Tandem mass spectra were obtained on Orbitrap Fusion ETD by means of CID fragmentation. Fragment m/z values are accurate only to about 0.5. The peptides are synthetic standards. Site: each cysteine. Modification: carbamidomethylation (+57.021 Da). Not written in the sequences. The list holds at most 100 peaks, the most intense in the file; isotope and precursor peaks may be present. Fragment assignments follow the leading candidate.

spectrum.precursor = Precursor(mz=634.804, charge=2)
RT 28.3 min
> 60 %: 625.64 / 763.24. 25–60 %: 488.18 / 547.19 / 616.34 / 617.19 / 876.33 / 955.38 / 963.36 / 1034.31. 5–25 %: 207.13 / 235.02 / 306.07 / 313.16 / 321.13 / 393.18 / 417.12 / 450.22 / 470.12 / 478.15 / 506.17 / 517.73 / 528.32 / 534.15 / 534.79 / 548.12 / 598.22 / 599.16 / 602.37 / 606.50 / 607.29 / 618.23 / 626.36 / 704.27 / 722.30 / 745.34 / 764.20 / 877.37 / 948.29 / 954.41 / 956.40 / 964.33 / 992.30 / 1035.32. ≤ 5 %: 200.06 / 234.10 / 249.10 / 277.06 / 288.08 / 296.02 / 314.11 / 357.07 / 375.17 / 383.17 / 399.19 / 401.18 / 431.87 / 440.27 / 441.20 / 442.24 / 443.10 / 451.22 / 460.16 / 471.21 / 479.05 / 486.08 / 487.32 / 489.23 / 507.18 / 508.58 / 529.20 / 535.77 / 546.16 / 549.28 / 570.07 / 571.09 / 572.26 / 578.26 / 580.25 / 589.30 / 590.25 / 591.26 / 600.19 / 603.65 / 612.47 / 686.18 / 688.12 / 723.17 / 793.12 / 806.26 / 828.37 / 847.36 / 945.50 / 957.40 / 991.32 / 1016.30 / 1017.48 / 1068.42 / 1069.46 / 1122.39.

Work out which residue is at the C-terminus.
Lysine (K).

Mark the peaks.
y2 +SK 234.10; y3 +S 321.13; y4 +E 450.22; y5 +P 547.19; y7 +ES 763.24; y8 +L 876.33; y9 +S 963.36; y10 +A 1034.31; y10++ 517.73; b2 +SF 235.02; b3 +A 306.07; b4 +S 393.18; b5 +L 506.17; b7 +ES 722.30; b9 +PE 948.29; b11 +SS 1122.39; y7-H2O 745.34; b3-H2O 288.08; b4-H2O 375.17; b5-H2O 488.18; b7-H2O 704.27; a2 207.13; a5 478.15; b6-H2O or y6-NH3 617.19; prec-H2O++ 625.64; b5-H2O isotope 489.23; b5 isotope 507.18; y5 isotope 548.12; b7 isotope 723.17; y7 isotope 764.20; y8 isotope 877.37; y9 isotope 964.33

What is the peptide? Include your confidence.
SFASLESPESSK
Confidence in the match: 0.99
Alternative assignments: -

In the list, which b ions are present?
b2, b3, b4, b5, b7, b9 and b11.

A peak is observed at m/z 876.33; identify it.
Peak at m/z 876.33, assigned y8: the last 8 residues (LESPESSK), charge 1+.

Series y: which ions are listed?
y2, y3, y4, y5, y7, y8, y9 and y10.